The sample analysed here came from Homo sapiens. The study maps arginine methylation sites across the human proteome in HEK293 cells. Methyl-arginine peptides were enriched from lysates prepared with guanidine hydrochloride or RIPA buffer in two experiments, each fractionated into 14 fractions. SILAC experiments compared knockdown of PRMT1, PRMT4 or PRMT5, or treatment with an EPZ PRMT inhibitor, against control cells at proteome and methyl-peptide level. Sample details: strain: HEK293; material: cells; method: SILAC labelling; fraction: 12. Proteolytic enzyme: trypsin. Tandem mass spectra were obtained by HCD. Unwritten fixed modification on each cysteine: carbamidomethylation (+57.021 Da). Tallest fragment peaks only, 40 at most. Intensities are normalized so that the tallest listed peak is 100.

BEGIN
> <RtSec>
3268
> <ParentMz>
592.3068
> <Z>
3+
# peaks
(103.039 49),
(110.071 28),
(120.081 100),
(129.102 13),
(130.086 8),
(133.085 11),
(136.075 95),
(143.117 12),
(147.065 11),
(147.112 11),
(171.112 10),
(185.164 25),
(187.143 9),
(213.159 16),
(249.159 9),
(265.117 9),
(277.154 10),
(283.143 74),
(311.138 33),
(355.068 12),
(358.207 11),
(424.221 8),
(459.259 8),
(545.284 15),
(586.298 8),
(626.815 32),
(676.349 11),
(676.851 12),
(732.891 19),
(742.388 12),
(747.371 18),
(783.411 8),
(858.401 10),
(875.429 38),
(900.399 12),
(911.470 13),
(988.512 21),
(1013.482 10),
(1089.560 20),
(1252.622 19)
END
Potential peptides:
1. FYLVYTIQTNRNDK [confident]
Modifications: none
Organism: Homo sapiens
Observed mass: 1773.899 Da
Ion assignments: imm. F 120.081; y1-H2O 129.102; y1-NH3 130.086; imm. Y 136.075; y1 147.112; int LV-CO 185.164; int LV 213.159; int YL-CO 249.159; int YT 265.117; int YL 277.154; a2 283.143; b2 311.138; b3 424.221; y9++ 545.284; p-H2O+++ 586.298; y10++ 626.815; y11++ 676.349; y11++ isotope 676.851; y12++ 732.891; y6 747.371; y7-NH3 858.401; y7 875.429; y8 988.512; y9 1089.560; y10 1252.622